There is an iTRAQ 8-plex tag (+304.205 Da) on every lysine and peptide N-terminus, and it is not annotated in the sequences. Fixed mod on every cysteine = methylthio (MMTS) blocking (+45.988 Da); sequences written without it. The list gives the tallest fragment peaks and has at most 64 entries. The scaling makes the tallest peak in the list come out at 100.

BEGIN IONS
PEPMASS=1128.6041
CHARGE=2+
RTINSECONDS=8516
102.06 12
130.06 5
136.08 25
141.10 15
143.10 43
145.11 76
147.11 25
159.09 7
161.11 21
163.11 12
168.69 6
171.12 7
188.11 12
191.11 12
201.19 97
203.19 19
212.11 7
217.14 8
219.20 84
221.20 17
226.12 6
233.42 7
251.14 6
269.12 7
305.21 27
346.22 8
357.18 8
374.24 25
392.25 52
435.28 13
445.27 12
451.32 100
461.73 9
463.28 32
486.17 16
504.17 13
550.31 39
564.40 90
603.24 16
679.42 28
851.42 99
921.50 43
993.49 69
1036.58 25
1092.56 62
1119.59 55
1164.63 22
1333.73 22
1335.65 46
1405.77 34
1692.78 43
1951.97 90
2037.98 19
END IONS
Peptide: SASWDAAVQDIEDLK (0.99)
Modifications: only the fixed ones
Molecular formula: C85[13C]14H158N24[15N]2O33
Precursor error: +1.8 ppm
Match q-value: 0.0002
Precursor neutral mass: 2255.194 Da
Order not fixed by the main ion series: W4-D5, I11-E12
Interpreted peaks:
451.32,y1
851.42,b5
564.40,y2
993.49,b7
1092.56,b8
1119.59,p-H2O++
392.25,b1
1335.65,b10
1692.78,b13
550.31,b3
1405.77,y10
463.28,b2
679.42,y3
305.21,whole tag
1036.58,y6
1164.63,y7
435.28,a2
445.27,b2-H2O
159.09,imm W

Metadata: Species listed for the study: Lupinus albus and Lupinus mutabilis. Sample conditions: material: embryonic axes; time: 96 h in vitro culture; medium: Heller medium. Proteolysis: trypsin. MS/MS acquired on Q Exactive.